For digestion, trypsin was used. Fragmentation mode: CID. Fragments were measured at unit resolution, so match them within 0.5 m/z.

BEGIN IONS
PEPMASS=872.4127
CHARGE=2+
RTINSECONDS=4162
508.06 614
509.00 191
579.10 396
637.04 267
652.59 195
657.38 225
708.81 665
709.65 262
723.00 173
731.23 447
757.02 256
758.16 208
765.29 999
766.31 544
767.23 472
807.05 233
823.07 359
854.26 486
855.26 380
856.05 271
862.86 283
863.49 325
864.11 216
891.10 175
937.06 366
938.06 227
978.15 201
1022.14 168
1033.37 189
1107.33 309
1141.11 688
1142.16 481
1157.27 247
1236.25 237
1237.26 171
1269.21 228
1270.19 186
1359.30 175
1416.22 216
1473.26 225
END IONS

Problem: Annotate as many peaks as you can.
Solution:
  508.06 y4
  509.00 y4 M+1
  637.04 y5
  708.81 y11++
  765.29 y12++
  807.05 b7
  823.07 y6
  863.49 parent-H2O++
  937.06 y7
  938.06 y7 M+1
  1107.33 b9
  1141.11 y9
  1142.16 y9 M+1
  1236.25 b10
  1237.26 b10 M+1
  1269.21 y10
  1270.19 y10 M+1
  1416.22 y11

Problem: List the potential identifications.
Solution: TILFQGFNWESC(cam)NK, probability 99%